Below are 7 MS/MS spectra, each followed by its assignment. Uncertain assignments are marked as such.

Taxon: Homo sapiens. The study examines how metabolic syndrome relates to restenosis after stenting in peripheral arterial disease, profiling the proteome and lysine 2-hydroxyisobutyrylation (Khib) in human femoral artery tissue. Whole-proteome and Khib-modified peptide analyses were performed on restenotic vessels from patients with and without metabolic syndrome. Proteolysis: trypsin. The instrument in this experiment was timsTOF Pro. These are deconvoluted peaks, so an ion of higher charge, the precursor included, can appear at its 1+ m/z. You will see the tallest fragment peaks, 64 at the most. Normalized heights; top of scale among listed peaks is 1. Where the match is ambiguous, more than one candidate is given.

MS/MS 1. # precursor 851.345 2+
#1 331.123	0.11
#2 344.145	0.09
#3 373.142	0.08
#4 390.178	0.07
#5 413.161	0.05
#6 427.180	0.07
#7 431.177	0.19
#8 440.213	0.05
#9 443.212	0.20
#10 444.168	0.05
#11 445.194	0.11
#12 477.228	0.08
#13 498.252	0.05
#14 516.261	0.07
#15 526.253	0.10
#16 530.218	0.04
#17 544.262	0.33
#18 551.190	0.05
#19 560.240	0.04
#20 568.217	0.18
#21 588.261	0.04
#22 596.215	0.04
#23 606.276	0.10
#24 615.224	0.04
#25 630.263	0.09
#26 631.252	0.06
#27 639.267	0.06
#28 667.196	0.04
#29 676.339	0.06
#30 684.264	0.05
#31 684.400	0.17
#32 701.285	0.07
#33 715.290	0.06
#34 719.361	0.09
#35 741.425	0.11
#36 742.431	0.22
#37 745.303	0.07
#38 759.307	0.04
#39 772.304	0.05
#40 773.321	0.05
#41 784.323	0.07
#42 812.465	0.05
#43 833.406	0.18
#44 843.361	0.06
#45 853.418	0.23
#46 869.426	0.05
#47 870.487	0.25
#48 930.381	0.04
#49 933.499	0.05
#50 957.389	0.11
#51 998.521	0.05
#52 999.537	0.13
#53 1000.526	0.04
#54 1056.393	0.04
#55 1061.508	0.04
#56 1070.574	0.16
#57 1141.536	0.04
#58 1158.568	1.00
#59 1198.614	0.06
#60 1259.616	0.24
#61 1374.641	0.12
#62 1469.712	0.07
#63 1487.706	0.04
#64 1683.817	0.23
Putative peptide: SQDIDADGQGFC(cam)QGGF - good, 90%
Formula: C70H100N20O28S | From protein: Integrin alpha-V (ITGAV, P06756) | Organism: Homo sapiens | Stretches of unproven order: S1-D3, I4-A6, G8-Q9, C12-F16
Fragment ions:
- 568.217: y5+
- 715.290: y6+
- 772.304: y7+
- 957.389: y9+
- 331.123: b3+
- 630.263: b6+
- 745.303: b7+
- 930.381: b9+
- 390.178: y4-H2O+
- 551.190: y5-NH3+
- 427.180: b4-NH3+
- 784.323: b8-H2O+

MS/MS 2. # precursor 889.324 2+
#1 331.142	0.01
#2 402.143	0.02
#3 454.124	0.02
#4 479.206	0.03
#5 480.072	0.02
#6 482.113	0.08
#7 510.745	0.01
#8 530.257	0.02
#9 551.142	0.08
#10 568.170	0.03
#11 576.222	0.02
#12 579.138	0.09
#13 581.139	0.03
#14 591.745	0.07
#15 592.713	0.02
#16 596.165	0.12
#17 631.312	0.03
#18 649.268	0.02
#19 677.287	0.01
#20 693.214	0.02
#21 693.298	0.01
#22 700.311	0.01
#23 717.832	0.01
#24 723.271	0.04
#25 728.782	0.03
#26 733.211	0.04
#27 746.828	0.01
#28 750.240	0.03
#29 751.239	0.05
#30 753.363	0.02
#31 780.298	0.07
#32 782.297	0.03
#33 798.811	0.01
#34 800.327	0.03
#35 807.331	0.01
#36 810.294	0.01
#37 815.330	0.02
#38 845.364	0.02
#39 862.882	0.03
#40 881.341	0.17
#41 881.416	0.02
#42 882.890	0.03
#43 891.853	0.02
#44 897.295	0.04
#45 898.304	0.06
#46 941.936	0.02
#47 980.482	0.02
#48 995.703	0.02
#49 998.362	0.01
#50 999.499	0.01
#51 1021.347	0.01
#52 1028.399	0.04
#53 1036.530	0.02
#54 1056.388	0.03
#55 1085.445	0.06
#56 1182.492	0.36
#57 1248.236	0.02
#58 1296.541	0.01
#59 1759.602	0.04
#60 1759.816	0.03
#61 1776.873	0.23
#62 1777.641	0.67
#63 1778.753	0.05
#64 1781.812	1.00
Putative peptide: C(cys)VC(cam)NPGFTGEDC(cam)GSR - good, 85%
Formula: C67H104N22O27S4 | From protein: Tenascin-X (TNXB, P22105) | Organism: Homo sapiens | Stretches of unproven order: C1-V2, E10-D11, C12-R15
Fragment ions:
- 479.206: y4+
- 723.271: y6+
- 780.298: y7+
- 881.341: y8+
- 1028.399: y9+
- 1085.445: y10+
- 1182.492: y11+
- 591.745: y11++
- 1296.541: y12+
- 728.782: y13++
- 482.113: b3+
- 596.165: b4+
- 693.214: b5+
- 750.240: b6+
- 897.295: b7+
- 998.362: b8+
- 576.222: y5-H2O+
- 579.138: b4-NH3+
- 733.211: b6-NH3+
- 454.124: a3+
- 568.170: a4+
- 1777.641: parent+

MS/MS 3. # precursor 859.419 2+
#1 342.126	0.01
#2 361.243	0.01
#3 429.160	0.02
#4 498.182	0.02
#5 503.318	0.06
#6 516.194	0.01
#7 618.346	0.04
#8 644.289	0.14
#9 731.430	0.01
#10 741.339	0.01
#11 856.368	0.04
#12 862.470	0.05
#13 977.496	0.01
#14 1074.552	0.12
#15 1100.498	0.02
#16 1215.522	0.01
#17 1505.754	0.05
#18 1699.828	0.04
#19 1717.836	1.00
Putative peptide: DPVRDTPGTC(cam)HVTLK plus a sodium ion in place of a proton (+21.982 Da), site not determined - tentative, 40%
Fragment ions:
- 361.243: y3+
- 1505.754: y13+
- 1717.836: parent+

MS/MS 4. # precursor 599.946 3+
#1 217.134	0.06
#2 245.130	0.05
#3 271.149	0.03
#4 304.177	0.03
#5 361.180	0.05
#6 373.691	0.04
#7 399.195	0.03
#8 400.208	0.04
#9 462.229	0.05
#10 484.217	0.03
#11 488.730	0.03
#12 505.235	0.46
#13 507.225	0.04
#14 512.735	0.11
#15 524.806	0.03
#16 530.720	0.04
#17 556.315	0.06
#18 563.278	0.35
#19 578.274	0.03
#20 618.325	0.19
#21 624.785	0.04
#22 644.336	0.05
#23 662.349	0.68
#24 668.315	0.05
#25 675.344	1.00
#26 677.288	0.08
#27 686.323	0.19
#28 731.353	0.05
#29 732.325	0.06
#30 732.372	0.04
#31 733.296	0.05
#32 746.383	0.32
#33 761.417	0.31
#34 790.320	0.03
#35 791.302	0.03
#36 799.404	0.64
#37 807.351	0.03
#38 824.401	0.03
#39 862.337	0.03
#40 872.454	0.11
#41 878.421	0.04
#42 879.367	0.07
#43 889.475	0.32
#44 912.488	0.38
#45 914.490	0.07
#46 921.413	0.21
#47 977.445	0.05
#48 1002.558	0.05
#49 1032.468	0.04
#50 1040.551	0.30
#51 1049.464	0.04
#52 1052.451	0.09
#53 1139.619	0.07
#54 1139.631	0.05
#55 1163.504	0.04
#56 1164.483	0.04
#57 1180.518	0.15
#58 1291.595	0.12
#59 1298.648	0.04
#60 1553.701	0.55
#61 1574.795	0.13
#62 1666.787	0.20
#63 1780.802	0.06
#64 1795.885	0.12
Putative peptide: MLFDKNGN(deam)MAGISDQR - good, 95%
Formula: C74H120N22O26S2 | From protein: Heparin cofactor 2 (SERPIND1, P05546) | Organism: Homo sapiens | Stretches of unproven order: F3-D4, G7-N8, S13-R16
Fragment ions:
- 505.235: y4+
- 618.325: y5+
- 675.344: y6+
- 746.383: y7+
- 373.691: y7++
- 1049.464: y10+
- 1163.504: y11+
- 1291.595: y12+
- 1553.701: y14+
- 1666.787: y15+
- 245.130: b2+
- 507.225: b4+
- 921.413: b8+
- 1052.451: b9+
- 1180.518: b11+
- 731.353: b6-H2O+
- 732.325: b6-NH3+
- 217.134: a2+

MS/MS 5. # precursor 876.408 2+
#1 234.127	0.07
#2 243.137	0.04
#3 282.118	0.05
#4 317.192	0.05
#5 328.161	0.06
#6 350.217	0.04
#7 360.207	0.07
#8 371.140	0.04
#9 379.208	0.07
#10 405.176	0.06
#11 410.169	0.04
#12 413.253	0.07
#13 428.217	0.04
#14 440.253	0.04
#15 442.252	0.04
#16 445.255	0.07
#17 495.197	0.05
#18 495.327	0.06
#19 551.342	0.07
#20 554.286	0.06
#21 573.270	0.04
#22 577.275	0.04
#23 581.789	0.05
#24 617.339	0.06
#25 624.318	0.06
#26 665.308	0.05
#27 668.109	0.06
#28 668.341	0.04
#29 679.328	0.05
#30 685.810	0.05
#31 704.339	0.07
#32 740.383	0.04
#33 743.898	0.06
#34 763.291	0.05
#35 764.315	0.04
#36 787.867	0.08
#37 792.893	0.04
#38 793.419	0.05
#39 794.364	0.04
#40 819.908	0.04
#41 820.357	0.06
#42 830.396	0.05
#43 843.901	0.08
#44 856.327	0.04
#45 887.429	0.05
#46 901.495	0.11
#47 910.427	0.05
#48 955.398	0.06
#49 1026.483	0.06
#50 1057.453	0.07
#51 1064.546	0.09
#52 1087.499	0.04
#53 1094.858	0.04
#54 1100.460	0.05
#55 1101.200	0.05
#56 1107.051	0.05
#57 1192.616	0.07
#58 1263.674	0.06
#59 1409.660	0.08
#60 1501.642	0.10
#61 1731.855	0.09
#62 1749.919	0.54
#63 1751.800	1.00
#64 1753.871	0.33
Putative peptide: none found

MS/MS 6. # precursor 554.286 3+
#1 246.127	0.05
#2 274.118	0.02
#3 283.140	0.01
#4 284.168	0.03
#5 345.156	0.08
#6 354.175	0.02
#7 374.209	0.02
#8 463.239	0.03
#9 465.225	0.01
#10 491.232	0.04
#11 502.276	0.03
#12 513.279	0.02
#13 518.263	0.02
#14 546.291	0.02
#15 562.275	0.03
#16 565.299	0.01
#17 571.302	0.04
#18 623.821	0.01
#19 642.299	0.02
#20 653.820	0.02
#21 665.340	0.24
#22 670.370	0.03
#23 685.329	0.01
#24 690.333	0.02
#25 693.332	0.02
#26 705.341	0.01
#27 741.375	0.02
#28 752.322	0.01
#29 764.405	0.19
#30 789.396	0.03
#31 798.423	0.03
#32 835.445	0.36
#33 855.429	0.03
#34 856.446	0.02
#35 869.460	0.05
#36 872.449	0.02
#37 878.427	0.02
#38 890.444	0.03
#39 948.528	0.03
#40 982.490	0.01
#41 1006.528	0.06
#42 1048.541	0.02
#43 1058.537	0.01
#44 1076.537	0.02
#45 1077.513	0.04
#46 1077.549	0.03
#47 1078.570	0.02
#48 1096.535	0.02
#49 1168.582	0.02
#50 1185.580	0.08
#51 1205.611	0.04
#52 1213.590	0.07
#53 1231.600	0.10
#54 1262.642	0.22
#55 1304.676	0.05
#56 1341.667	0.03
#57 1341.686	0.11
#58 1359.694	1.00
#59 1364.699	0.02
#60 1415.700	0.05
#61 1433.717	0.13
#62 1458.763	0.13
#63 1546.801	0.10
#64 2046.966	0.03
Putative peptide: CVVPGQAHAQVTWHK - firm, 99%
Formula: C74H113N23O19S | From protein: Basement membrane-specific heparan sulfate proteoglycan core protein (HSPG2, P98160) | Organism: Homo sapiens | Stretches of unproven order: C1-V2, T12-W13, H14-K15
Fragment ions:
- 284.168: y2+
- 571.302: y4+
- 670.370: y5+
- 798.423: y6+
- 869.460: y7+
- 1006.528: y8+
- 1077.549: y9+
- 1205.611: y10+
- 1262.642: y11+
- 1359.694: y12+
- 1458.763: y13+
- 1341.686: y12-H2O+
- 283.140: int PGQ
- 354.175: int PGQA
- 562.275: int PGQAHA

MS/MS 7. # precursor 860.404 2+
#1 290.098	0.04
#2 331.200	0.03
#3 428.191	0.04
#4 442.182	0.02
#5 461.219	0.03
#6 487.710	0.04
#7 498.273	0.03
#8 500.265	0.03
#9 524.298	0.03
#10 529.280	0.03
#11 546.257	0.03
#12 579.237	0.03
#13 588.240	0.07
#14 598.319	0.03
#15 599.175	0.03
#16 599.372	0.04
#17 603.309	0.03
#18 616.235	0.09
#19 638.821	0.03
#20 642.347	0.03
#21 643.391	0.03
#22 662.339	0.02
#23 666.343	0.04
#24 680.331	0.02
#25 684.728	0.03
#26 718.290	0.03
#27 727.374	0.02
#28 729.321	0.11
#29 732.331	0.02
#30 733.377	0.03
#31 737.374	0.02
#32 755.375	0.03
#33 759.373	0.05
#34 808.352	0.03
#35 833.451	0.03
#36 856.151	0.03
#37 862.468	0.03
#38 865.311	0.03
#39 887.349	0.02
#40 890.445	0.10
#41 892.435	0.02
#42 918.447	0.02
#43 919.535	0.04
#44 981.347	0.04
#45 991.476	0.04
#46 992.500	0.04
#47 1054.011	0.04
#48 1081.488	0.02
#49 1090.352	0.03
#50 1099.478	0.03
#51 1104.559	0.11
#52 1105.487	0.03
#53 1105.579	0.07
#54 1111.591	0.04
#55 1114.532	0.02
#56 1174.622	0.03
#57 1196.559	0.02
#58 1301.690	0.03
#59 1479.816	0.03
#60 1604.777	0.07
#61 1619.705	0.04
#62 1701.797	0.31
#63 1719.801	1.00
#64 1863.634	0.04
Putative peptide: DTFN(deam)HLTTWLEDAR - fair, 65%
Fragment ions:
- 603.309: y5+
- 890.445: y7+
- 991.476: y8+
- 1104.559: y9+
- 1604.777: y13+
- 616.235: b5+
- 729.321: b6+
- 1099.478: b9-H2O+
- 588.240: a5+
- 1719.801: parent+